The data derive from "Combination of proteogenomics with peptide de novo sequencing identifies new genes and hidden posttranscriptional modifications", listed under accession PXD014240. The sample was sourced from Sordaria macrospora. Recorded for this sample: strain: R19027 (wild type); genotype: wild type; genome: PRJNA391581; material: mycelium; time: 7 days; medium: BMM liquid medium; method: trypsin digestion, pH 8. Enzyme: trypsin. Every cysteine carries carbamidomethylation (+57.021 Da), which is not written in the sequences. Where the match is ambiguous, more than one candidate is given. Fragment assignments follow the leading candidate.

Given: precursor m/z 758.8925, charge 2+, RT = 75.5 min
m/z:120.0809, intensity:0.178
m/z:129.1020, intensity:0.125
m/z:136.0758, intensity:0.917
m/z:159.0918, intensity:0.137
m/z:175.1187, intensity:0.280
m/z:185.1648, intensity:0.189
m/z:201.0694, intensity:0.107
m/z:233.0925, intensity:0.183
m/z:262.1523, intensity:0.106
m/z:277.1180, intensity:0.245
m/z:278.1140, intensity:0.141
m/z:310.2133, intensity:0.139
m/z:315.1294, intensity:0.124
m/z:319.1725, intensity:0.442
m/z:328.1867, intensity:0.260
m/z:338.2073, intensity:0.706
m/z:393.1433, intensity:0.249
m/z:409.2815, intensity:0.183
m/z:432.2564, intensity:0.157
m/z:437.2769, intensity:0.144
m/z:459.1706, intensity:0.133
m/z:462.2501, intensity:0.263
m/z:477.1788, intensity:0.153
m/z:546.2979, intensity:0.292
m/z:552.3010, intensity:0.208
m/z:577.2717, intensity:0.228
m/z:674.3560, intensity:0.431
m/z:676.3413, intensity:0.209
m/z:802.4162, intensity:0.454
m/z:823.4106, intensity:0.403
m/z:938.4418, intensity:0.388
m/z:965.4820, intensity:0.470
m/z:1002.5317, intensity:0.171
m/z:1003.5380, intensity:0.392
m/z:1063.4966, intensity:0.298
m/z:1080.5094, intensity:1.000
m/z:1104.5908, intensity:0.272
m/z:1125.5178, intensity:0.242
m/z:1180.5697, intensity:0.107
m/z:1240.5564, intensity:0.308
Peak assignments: y1 (175.12), y2 (262.15), y3 (319.17), y4 (432.26), y5 (546.30), y6 (674.36), y7 (802.42), y8 (965.48), y9 (1080.51), b3 (338.21), b4 (437.28), b5 (552.30), y9-NH3 (1063.50), a3 (310.21), a4 (409.28), LVD internal (328.19), imm Y (136.08)
Matches:
- [Gln->pyro-Glu]-QLLVDYQQNLGSR (confidence 99%)
Mods: cyclisation to pyroglutamate on the N-terminus | Theoretical neutral mass: 1515.7682 Da | Intensity explained: 57% | From protein: Ataxin-10 homolog (SMACR_06133, A0A8S8ZJJ3)